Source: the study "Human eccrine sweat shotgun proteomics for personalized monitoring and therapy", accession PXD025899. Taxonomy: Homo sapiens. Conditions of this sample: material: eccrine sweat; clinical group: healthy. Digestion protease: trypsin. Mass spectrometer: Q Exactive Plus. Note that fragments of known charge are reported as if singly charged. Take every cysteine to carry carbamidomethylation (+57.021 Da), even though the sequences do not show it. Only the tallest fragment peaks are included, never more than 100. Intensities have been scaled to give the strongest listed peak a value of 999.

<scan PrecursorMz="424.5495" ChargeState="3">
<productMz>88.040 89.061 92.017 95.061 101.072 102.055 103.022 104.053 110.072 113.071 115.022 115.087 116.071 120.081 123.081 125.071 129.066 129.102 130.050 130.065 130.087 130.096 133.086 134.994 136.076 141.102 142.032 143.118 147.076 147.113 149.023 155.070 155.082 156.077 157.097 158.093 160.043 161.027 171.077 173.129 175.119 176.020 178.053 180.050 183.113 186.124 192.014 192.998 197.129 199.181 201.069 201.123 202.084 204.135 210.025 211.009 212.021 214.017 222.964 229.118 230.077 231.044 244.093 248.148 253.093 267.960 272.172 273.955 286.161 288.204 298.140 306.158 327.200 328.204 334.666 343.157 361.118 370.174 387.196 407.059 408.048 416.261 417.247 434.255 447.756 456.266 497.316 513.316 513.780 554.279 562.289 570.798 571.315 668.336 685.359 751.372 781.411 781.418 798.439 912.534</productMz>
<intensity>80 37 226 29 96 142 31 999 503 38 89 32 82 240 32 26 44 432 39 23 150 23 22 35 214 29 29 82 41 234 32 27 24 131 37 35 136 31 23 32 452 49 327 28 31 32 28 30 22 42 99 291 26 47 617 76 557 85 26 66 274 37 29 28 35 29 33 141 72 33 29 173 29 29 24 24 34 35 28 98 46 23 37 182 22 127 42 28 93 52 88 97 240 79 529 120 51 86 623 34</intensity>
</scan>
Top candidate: MNDILNHKMR, very strong, 99%
Molecular formula: C52H90N18O15S2 | Monoisotopic mass: 1270.6274 Da | Precursor mass error: -0.6 ppm | Share of listed intensity explained: 40% | Protein match: Bleomycin hydrolase (BLMH, Q13867) | Location: 177-186 | Organism: Homo sapiens | Stretches of unproven order: none
Peak identities: 175.119 is y1+, 306.158 is y2+, 434.255 is y3+, 571.315 is y4+, 286.161 is y4++, 685.359 is y5+, 798.439 is y6+, 456.266 is y7++, 513.780 is y8++, 570.798 is y9++, 361.118 is b3+, 158.093 is y1-NH3+, 668.336 is y5-NH3+, 334.666 is y5-NH3++, 781.411 is y6-NH3+, 447.756 is y7-NH3++, 562.289 is y9-NH3++, 88.040 is immonium D, 104.053 is immonium M, 110.072 is immonium H